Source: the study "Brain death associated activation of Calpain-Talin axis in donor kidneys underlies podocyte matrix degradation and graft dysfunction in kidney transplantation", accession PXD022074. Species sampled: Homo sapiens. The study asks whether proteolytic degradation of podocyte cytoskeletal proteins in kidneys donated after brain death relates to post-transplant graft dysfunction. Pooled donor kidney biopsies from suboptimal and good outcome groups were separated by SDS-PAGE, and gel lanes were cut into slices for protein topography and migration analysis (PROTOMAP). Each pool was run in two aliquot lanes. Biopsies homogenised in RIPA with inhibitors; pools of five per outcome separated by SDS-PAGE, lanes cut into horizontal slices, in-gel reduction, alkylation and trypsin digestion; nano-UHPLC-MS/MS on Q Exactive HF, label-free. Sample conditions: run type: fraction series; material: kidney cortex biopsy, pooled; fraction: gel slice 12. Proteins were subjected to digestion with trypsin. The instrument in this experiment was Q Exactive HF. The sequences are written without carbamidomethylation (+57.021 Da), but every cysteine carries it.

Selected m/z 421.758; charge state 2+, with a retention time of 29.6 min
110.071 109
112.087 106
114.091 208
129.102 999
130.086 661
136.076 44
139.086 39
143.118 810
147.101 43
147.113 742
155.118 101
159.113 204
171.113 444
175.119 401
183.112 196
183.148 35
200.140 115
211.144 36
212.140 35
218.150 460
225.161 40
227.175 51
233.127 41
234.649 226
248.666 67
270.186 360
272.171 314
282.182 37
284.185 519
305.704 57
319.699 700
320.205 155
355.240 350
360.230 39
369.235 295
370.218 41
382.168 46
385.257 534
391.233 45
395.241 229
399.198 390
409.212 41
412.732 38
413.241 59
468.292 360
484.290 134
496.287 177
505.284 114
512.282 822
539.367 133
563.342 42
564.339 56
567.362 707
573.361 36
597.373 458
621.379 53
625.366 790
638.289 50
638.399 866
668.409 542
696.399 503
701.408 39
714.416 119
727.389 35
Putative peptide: [Acetyl]-RAEILAK
Est. probability: 80%
Identified fragments:
mz,ion
112.087,imm(R-NH3)
129.102,y(1)-H2O
130.086,y(1)-NH3
147.113,y(1)
200.140,y(2)-H2O
218.150,y(2)
382.168,b(3)-NH3
399.198,b(3)
413.241,prec-NH3++
484.290,a(4)
512.282,b(4)
573.361,y(5)
597.373,a(5)
625.366,b(5)
668.409,a(6)
696.399,b(6)